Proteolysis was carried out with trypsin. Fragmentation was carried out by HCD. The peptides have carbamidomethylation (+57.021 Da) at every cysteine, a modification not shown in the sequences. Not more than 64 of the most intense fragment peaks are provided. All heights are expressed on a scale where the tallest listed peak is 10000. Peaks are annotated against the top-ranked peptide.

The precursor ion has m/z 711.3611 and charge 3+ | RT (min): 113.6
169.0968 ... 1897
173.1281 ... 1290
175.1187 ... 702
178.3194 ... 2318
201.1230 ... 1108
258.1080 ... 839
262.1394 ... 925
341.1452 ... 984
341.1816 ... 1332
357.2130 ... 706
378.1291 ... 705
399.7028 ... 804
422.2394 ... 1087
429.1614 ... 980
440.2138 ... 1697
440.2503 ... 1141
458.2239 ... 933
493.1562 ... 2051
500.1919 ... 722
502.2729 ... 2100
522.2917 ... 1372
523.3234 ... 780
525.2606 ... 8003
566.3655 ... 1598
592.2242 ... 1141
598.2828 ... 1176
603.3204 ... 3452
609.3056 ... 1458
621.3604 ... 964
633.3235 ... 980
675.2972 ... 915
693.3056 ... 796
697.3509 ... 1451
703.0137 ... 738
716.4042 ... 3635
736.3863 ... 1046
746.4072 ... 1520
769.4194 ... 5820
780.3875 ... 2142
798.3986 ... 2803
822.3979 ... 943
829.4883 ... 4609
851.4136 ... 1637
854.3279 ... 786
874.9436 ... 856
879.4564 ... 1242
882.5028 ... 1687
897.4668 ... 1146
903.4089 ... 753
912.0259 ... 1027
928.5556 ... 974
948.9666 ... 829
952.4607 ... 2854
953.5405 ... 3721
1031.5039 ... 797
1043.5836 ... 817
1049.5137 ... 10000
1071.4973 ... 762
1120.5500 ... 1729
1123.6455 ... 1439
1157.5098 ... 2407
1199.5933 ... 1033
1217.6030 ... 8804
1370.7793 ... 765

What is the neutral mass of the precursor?
2131.061 Da, the result of (m/z minus 1.00728) times 3.

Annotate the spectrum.
262.1394	y2 +DK
522.2917	y4 +FI
621.3604	y5 +V
736.3863	y6 +D
851.4136	y7 +D
952.4607	y8 +T
1049.5137	y9 +P
525.2606	y9 2+
1120.5500	y10 +A
1217.6030	y11 +P
609.3056	y11 2+
258.1080	b3 +AGE
458.2239	b5 +TV
357.2130	y3-H2O
1031.5039	y9-H2O
1199.5933	y11-H2O
341.1452	b4-H2O
440.2138	b5-H2O
598.2828	b7-H2O
697.3509	b8-H2O
798.3986	b9-H2O
897.4668	b10-H2O
169.0968	int(PA)
429.1614	int(PTDD)
675.2972	int(PTDDVF)

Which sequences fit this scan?
AGETVGTVTVPAPTDDVFIDK
Certainty: 99%
Also possible: none in contention
Probably mixed in: SIVGIALPEAPSIR, 2+, precursor 711.92. Ions: y1 175.1187, b2 201.1230, y7 769.4194, y8 882.5028, y9 953.5405, y11 1123.6455